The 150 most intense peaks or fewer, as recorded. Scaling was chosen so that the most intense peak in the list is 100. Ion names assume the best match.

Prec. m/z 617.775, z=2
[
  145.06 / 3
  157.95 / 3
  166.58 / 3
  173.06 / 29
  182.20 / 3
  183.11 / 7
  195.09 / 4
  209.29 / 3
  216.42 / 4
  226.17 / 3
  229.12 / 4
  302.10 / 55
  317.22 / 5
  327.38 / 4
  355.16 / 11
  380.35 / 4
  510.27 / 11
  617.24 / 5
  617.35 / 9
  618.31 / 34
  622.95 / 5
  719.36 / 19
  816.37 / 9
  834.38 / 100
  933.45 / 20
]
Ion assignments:
y8	834.38
b3	302.10
b2	173.06
y9	933.45
y7	719.36
y8-H2O	816.37
y3	317.22
internal-EV	229.12
a2	145.06
Best match: GDEVDGTDEVAK 90%
Chemical formula: C49H79N13O24
Calculated monoisotopic mass: 1233.5361 Da
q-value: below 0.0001

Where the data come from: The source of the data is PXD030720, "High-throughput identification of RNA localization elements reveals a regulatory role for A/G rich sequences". organism=Mus musculus. Conditions of this sample: material: RNA pull-down eluate from differentiated neuronal cell lysate; extract: desthiobiotinylated RNA affinity purification. The proteins had been digested by trypsin. Data acquired on Q Exactive HF. Fragment peaks have been charge-reduced to 1+ wherever their charge could be determined.